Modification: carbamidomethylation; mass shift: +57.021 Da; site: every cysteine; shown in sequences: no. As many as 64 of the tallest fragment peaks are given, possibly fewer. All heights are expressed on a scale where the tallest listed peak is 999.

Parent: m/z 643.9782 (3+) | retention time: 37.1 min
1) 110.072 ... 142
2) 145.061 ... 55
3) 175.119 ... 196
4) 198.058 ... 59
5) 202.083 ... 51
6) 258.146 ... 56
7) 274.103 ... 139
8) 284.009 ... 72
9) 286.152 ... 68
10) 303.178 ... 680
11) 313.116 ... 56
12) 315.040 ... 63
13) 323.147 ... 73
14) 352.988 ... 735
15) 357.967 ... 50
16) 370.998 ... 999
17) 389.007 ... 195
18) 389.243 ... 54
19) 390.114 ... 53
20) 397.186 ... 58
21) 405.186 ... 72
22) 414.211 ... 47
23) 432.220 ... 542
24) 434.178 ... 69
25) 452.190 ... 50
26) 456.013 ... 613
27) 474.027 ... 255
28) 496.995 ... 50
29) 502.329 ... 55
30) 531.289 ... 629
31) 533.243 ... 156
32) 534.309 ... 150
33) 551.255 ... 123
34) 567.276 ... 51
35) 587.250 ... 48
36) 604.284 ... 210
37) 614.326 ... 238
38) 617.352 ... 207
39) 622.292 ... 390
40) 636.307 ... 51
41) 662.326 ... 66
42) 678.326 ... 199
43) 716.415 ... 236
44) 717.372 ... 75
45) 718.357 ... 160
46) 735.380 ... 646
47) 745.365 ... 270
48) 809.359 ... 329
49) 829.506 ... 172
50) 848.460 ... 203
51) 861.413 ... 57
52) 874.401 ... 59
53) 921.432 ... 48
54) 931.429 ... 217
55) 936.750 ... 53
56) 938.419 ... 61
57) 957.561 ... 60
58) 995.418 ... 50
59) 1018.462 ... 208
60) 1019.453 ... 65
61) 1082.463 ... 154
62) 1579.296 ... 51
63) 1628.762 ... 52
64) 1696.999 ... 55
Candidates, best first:
  EGHQVALLSGEMM(+15.99)VEQR (prob. 0.80)
  EGHQVALLSGEM(+15.99)MVEQR (prob. 0.15)
Peak labels under the best match:
- 110.072: Imm-H
- 145.061: internal SG
- 175.119: y1+
- 258.146: internal LSG
- 274.103: internal SGE
- 286.152: y2-NH3+
- 303.178: y2+
- 323.147: internal GHQ
- 405.186: y6++
- 414.211: y3-H2O+
- 432.220: y3+
- 434.178: b4-H2O+
- 452.190: b4+
- 531.289: y4+
- 533.243: b5-H2O+
- 551.255: b5+
- 604.284: b6-H2O+
- 614.326: y5-CH4SO+
- 622.292: b6+
- 678.326: y5+
- 717.372: b7-H2O+
- 718.357: b7-NH3+
- 735.380: b7+
- 745.365: y6-CH4SO+
- 809.359: y6+
- 848.460: b8+
- 931.429: y8-CH4SO+
- 1018.462: y9-CH4SO+
- 1082.463: y9+

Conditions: organism=Homo sapiens. Cleavage enzyme: trypsin. Fragment ions were generated by HCD.